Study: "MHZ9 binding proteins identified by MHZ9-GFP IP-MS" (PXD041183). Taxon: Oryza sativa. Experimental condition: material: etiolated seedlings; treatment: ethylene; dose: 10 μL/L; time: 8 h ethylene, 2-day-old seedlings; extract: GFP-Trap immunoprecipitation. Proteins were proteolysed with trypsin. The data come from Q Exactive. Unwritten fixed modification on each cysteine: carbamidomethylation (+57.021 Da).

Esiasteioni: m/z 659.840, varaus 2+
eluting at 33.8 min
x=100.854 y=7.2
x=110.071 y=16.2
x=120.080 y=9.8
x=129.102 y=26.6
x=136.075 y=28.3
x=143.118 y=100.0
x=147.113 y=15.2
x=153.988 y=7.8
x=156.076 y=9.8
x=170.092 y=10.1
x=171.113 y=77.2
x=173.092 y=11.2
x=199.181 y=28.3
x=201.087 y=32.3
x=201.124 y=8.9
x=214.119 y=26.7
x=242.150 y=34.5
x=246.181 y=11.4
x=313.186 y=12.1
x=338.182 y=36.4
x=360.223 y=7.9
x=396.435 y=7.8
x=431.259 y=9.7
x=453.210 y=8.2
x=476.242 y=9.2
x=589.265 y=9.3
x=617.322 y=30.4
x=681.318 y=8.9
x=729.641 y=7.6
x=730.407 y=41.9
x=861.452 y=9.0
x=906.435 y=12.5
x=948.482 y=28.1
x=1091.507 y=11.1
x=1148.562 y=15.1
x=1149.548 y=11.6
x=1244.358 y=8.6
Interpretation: AVAESMLGEANVK
Posterior probability: 99%
Alternative assignments: -
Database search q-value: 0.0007
Measured neutral mass: 1317.665 Da
Explained peaks: 129.102: y1-18 | 143.118: a2 | 147.113: y1 | 171.113: b2 | 173.092: AE-28 internal | 201.087: AE internal | 214.119: NV internal | 242.150: b3 | 246.181: y2 | 360.223: y3 | 431.259: y4 | 589.265: b6 | 617.322: y6 | 730.407: y7 | 861.452: y8 | 948.482: y9 | 1148.562: y11